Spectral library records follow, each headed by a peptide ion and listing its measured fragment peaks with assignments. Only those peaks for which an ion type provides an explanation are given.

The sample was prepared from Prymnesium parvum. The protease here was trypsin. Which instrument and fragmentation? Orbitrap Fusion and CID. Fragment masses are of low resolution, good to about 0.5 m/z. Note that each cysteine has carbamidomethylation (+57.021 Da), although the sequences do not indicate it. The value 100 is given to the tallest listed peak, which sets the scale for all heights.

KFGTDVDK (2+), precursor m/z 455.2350
129.1 : 9 <y1-H2O>
147.1 : 9 <y1>
244.2 : 3 <y2-H2O>
259.1 : 5 <b2-NH3>
262.1 : 6 <y2>
276.1 : 4 <b2>
361.2 : 43 <y3>
446.2 : 18 <parent-H2O 2+>
532.2 : 4 <b5-NH3>
549.3 : 32 <b5>
550.3 : 13 <b5 M+1>
634.3 : 36 <y6>
635.2 : 13 <y6 M+1>
648.4 : 4 <b6>
649.3 : 1 <b6 M+1>
746.4 : 3 <b7-NH3>
763.3 : 26 <b7>
781.4 : 100 <y7>
782.4 : 53 <y7 M+1>
Conf.: very high, 99%

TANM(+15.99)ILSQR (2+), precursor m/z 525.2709
173.1 : 6 <b2>
175.2 : 9 <y1>
303.2 : 14 <y2>
390.2 : 100 <y3>
391.2 : 18 <y3 M+1>
434.3 : 11 <b4>
439.2 : 62 <y7 2+>
503.3 : 42 <y4>
516.3 : 75 <parent-H2O 2+>
530.3 : 5 <b5-NH3>
547.2 : 13 <b5>
616.3 : 21 <y5>
617.4 : 10 <y5 M+1>
642.4 : 11 <b6-H2O>
643.3 : 16 <b6-NH3>
660.4 : 40 <b6>
661.3 : 12 <b6 M+1>
747.3 : 6 <b7>
763.5 : 8 <y6>
877.5 : 16 <y7>
878.4 : 7 <y7 M+1>
Conf.: very high, 99%

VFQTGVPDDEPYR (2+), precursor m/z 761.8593
357.2 : 4 <b3-H2O>
375.2 : 6 <b3>
376.2 : 2 <b3 M+1>
435.2 : 6 <y3>
476.3 : 6 <b4>
533.2 : 8 <b5>
564.3 : 5 <y4>
565.2 : 2 <y4 M+1>
604.4 : 4 <a6>
614.3 : 20 <b6-H2O>
615.3 : 27 <b6-NH3>
616.3 : 9 <b6-NH3 M+1>
632.4 : 59 <b6>
638.8 : 4 <y11 2+>
662.4 : 13 <y5-NH3>
891.5 : 100 <y7>
1047.5 : 8 <y9>
1088.5 : 3 <b10>
1148.5 : 6 <y10>
Conf.: very high, 99%

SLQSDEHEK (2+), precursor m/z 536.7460
173.2 : 56 <a2>
201.1 : 34 <b2>
258.1 : 11 <y2-H2O>
276.1 : 18 <y2>
329.2 : 14 <b3>
398.2 : 3 <b4-H2O>
413.2 : 9 <y3>
416.2 : 5 <b4>
436.7 : 69 <y7 2+>
493.2 : 13 <y8 2+>
513.3 : 4 <b5-H2O>
524.3 : 5 <y4-H2O>
527.7 : 32 <parent-H2O 2+>
531.2 : 3 <b5>
542.3 : 7 <y4>
657.3 : 15 <y5>
658.4 : 6 <y5 M+1>
660.3 : 3 <b6>
726.3 : 5 <y6-H2O>
744.4 : 100 <y6>
745.3 : 47 <y6 M+1>
797.4 : 14 <b7>
854.4 : 9 <y7-H2O>
855.3 : 17 <y7-NH3>
856.3 : 8 <y7-NH3 M+1>
872.4 : 71 <y7>
873.4 : 44 <y7 M+1>
926.5 : 10 <b8>
927.4 : 7 <b8 M+1>
Conf.: very high, 99%

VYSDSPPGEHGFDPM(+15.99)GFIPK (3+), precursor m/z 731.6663
235.2 : 15 <a2>
244.0 : 3 <y2>
263.1 : 16 <b2>
465.3 : 3 <b4>
552.3 : 6 <b5>
805.4 : 12 <y7>
821.4 : 24 <y15 2+>
864.9 : 15 <y16 2+>
922.4 : 10 <y17 2+>
957.0 : 10 <y18-H2O 2+>
965.9 : 100 <y18 2+>
Conf.: very high, 99%